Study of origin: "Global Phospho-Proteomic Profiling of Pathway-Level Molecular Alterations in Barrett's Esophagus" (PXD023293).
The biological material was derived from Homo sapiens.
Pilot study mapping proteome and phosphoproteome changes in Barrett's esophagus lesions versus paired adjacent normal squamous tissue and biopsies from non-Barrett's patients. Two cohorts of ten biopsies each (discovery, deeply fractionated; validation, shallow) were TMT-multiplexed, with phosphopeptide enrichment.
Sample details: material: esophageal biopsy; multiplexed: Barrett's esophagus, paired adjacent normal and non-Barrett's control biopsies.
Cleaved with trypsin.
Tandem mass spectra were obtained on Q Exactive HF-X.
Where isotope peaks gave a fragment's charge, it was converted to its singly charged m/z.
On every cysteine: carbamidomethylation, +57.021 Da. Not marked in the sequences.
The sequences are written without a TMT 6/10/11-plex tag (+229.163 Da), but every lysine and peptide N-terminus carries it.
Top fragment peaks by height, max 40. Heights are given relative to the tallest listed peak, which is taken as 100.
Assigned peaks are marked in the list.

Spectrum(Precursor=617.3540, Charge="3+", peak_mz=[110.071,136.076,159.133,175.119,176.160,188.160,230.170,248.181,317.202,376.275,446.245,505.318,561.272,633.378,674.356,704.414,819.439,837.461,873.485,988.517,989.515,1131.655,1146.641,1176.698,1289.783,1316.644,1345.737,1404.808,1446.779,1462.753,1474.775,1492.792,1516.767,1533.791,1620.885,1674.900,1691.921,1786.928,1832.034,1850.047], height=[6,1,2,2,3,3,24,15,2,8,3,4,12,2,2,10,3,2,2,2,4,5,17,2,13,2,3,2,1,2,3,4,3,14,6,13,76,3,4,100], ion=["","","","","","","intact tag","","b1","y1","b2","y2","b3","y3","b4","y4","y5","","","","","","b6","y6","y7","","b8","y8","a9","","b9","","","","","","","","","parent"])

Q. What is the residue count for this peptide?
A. 10 amino acid residues.

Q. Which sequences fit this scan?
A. SEDLKDAQEK (confident)